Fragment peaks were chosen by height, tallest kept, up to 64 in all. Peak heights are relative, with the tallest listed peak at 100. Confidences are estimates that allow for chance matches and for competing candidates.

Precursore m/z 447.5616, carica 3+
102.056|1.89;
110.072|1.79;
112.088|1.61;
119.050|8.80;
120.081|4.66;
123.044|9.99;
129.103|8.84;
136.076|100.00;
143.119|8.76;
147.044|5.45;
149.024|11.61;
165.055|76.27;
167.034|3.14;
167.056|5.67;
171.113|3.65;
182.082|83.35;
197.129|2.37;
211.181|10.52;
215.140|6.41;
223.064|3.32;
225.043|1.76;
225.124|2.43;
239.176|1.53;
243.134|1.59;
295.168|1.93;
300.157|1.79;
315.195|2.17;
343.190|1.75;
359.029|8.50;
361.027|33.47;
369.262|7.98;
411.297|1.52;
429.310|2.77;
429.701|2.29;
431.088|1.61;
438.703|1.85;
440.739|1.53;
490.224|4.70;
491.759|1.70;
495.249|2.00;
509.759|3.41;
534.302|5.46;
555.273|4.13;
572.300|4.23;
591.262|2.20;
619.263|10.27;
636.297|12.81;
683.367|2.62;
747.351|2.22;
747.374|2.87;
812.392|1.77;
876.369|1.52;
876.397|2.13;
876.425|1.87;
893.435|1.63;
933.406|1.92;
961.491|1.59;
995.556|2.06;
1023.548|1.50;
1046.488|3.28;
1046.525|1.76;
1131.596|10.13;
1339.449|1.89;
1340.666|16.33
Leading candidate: RWM(+15.99)EKELGLY
Probability correct: 0.99
Modified residues: oxidation on M3
Formula: C61H93N15O17S
Calculated monoisotopic mass: 1339.6595 Da
Precursor error: +2.6 ppm
Intensity explained: 46%
Backbone bonds with an ion: 8 of 9
Protein: Lysine-specific demethylase 5C (KDM5C, P41229)
Location: 1117-1126
Protein's organism: Homo sapiens
Neutral mass: 1339.663 Da
Ions assigned: y1+ = 182.082; y2+ = 295.168; b2+ = 343.190; b3+ = 490.224; b4+ = 619.263; b5+ = 747.351; b6+ = 876.397; b6++ = 438.703; b7++ = 495.249; b8+ = 1046.525; b4-CH4SO+ = 555.273; b5-CH4SO+ = 683.367; b6-H2O++ = 429.701; a2+ = 315.195; precursor+ = 1340.666; internal ELG = 300.157; internal WM(+15.99)EK = 591.262; immonium E = 102.056; immonium R-NH3 = 112.088; immonium Y = 136.076

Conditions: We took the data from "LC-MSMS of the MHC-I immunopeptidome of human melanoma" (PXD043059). The sample was obtained from Homo sapiens. Experimental condition: extract: MHC class I immunoprecipitated peptides. Measurement was carried out with no protease digestion. Run on orbitrap.